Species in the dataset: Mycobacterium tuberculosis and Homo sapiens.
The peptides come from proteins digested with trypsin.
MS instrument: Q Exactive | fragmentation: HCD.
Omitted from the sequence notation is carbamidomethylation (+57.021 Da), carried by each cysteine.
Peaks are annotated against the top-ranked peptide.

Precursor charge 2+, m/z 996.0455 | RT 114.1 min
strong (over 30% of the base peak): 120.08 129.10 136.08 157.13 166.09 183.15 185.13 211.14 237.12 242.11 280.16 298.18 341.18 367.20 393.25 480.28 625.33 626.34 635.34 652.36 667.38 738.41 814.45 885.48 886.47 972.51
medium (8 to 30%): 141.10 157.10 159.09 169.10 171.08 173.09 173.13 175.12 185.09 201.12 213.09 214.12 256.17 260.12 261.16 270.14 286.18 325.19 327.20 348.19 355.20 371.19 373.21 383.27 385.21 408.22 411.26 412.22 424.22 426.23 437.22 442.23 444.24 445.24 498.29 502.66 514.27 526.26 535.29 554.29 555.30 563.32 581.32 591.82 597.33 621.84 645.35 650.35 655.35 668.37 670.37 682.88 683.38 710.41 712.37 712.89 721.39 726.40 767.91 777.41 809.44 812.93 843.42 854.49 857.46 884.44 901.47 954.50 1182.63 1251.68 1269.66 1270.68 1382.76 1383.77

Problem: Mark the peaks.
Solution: 166.09 [y1], 237.12 [y2], 809.44 [y8], 854.49 [y16^2], 169.10 [b2], 412.22 [b4], 526.26 [b5], 625.33 [b6], 738.41 [b7], 885.48 [b8], 972.51 [b9], 535.29 [b10^2], 591.82 [b11^2], 635.34 [b12^2], 1382.76 [b13], 721.39 [b7-NH3], 954.50 [b9-H2O], 1251.68 [b12-H2O], 626.34 [b12-H2O^2], 682.88 [b13-H2O^2], 683.38 [b13-NH3^2], 726.40 [b14-H2O^2], 777.41 [b15-NH3^2], 812.93 [b16-NH3^2], 141.10 [a2], 242.11 [internal-STA-H2O], 256.17 [internal-ALA], 260.12 [internal-STA], 280.16 [internal-SPL-H2O], 286.18 [internal-TAL], 298.18 [internal-SPL], 327.20 [internal-NVI], 341.18 [internal-PDK], 348.19 [internal-IFS], 373.21 [internal-ISTA], 385.21 [internal-SPLS], 411.26 [internal-PLSI], 445.24 [internal-IFSP], 498.29 [internal-PLSIS], 120.08 [imm(F)], 1383.77 [b13 13C]

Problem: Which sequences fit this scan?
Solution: APDKNVIFSPLSISTALAF (99%)

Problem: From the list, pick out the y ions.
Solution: y1, y2, y8 and y16.

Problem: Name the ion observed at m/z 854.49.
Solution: At m/z 854.49: y16^2, corresponding to the last 16 residues (KNVIFSPLSISTALAF), charge 2+.